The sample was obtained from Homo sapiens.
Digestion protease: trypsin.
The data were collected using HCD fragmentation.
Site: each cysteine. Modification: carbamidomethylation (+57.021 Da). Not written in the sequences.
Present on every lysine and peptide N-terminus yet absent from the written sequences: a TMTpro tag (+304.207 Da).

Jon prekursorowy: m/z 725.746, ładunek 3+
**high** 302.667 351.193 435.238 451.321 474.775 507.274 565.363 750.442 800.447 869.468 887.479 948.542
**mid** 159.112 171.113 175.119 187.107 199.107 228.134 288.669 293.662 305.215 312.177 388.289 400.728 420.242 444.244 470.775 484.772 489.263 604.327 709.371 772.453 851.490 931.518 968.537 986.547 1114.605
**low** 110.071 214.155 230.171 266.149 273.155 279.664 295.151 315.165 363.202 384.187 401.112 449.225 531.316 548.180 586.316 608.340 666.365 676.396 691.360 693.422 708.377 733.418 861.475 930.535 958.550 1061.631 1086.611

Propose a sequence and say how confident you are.
- DSPPVSVQIPTGQNK (prob. 99%)

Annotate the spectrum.
948.542  y6
869.468  b6-H2O
507.274  b2
800.447  b5
887.479  b6
565.363  y2
750.442  y4
451.321  y1
474.775  y6(2+)
1114.605  b8
420.242  b1
187.107  internal-VS
986.547  b7
159.112  internal-VS-CO
851.490  y5
171.113  internal-PT-CO
489.263  b2-H2O
772.453  a5
305.215  cleaved tag
968.537  b7-H2O
604.327  b3
228.134  internal-VQ
931.518  y6-NH3
199.107  internal-PT
693.422  y3
586.316  b3-H2O
930.535  y6-H2O
315.165  internal-SVQ
608.340  internal-PPVSVQ
384.187  internal-PTGQ
531.316  y7(2+)
1061.631  y7
733.418  y4-NH3
676.396  y3-NH3
958.550  a7
1086.611  a8

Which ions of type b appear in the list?
b1, b2, b3, b5, b6, b7 and b8.

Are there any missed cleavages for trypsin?
Missed sites: 0.

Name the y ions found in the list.
y1, y2, y3, y4, y5, y6 and y7.